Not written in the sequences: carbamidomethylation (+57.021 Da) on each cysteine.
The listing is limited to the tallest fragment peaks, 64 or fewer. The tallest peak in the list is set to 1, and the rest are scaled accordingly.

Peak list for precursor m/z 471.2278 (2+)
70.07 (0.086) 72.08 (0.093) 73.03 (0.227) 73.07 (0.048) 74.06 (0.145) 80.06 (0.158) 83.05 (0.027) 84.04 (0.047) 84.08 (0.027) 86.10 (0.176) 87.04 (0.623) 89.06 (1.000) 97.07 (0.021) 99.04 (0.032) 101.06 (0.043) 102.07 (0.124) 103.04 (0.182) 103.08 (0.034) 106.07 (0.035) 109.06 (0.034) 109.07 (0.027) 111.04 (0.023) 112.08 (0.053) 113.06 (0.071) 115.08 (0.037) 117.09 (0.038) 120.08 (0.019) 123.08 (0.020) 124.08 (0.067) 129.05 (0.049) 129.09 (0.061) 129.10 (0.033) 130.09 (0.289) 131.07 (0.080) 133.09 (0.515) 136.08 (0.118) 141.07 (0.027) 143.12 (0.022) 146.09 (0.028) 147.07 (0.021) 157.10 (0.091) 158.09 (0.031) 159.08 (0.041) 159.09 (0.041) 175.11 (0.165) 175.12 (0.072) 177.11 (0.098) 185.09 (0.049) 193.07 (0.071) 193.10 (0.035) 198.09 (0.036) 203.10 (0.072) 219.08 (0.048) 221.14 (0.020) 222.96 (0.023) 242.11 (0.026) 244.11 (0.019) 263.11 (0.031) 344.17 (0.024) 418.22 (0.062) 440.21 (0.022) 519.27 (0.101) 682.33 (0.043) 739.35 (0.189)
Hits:
1) TTGYTGWR (almost certain, 99%)
PTMs: none
Calculated mass: 940.4403 Da
Error: +0.8 ppm
Intensity explained: 18%
Bonds covered: 5 of 7
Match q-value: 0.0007
Organism: Mycolicibacterium smegmatis
Assignments:
  74.06 a1
  136.08 imm. Y
  158.09 y1-NH3
  159.09 imm. W
  175.11 a2
  175.12 y1
  185.09 b2-H2O
  203.10 b2
  242.11 b3-H2O
  344.17 y2-NH3
  418.22 y3
  519.27 y4
  682.33 y5
  739.35 y6

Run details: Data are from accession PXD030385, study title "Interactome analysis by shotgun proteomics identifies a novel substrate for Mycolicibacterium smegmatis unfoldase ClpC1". The analysed material came from Mycolicibacterium smegmatis MC2 155. Sample conditions: strain: MC2155; treatment: anti-FLAG co-immunoprecipitation. Digestion of the proteins employed trypsin. MS instrument: Q Exactive.